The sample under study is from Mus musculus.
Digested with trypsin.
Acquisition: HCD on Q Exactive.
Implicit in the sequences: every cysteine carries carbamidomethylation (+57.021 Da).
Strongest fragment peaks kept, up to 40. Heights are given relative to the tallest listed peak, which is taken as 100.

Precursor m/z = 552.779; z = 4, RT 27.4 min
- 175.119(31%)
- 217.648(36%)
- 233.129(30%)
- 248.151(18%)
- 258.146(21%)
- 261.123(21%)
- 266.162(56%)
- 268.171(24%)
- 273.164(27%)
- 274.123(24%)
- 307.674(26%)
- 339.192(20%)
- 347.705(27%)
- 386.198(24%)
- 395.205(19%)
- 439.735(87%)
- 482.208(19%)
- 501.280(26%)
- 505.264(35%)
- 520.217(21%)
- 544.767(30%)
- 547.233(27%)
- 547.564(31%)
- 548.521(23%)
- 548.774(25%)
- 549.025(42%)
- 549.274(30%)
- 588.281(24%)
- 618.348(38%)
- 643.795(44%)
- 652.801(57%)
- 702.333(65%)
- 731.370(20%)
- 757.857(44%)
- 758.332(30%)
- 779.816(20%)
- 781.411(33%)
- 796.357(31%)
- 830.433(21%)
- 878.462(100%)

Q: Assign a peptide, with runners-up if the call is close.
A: HKPVTNQVECHPYLTQEK, 0.99

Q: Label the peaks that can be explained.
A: 233.129 -> internal-PY-CO; 248.151 -> b2-H2O+; 258.146 -> y2-H2O+; 261.123 -> internal-PY; 266.162 -> b2+; 273.164 -> b5-H2O++; 339.192 -> b6++; 439.735 -> y7++; 505.264 -> y4+; 548.521 -> prec-NH3++++; 548.774 -> prec-NH3++++ isotope; 549.025 -> prec-NH3++++ 2nd isotope; 549.274 -> prec-NH3++++ 3rd isotope; 588.281 -> y9++; 618.348 -> y5+; 643.795 -> y10-H2O++; 652.801 -> y10++; 702.333 -> y11++; 757.857 -> y12-NH3++; 781.411 -> y6+; 878.462 -> y7+

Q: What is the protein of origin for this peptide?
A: Aldose reductase-related protein 2 (Akr1b8, P45377), residues 178 to 195 (not unique: other genes encoding it, 1).